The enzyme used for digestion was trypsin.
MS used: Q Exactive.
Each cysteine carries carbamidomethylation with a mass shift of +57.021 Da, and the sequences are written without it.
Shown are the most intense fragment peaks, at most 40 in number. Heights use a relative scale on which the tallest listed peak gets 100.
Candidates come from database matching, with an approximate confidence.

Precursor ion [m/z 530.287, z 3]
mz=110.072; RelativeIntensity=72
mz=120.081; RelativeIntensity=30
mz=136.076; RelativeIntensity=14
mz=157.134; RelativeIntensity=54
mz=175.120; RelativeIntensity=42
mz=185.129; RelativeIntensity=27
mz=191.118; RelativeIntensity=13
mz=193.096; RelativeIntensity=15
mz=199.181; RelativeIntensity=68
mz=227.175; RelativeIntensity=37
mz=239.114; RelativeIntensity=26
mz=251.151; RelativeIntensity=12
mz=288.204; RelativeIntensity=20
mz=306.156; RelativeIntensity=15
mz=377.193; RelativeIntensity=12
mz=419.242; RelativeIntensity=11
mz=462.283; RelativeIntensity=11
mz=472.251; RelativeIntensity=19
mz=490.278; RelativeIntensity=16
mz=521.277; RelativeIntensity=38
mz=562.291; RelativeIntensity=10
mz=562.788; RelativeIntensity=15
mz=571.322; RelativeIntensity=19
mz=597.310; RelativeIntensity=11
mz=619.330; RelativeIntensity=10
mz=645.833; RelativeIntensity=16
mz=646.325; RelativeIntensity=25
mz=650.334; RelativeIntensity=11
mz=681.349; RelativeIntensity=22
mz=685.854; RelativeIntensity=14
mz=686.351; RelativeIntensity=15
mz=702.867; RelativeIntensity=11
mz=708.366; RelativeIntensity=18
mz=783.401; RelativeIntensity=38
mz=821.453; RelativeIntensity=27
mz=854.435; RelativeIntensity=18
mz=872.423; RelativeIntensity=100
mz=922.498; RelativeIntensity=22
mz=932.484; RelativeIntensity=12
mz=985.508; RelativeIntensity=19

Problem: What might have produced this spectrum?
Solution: ALIAQTHAPDVPAER
Confidence: 0.99

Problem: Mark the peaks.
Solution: {"immonium H": 110.07, "a2": 157.13, "y1": 175.12, "b2": 185.13, "internal-HAP": 306.16, "y4": 472.25, "y5": 571.32, "y12^2": 646.33, "y6": 686.35, "y13^2": 702.87, "y7": 783.40, "y8": 854.44}

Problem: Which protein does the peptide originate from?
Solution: Malate dehydrogenase (mdh, Q0RE66), residues 138 to 152.

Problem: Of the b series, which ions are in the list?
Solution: b2.

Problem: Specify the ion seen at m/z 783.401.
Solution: m/z 783.401: y7, the last 7 residues (PDVPAER), charge 1+.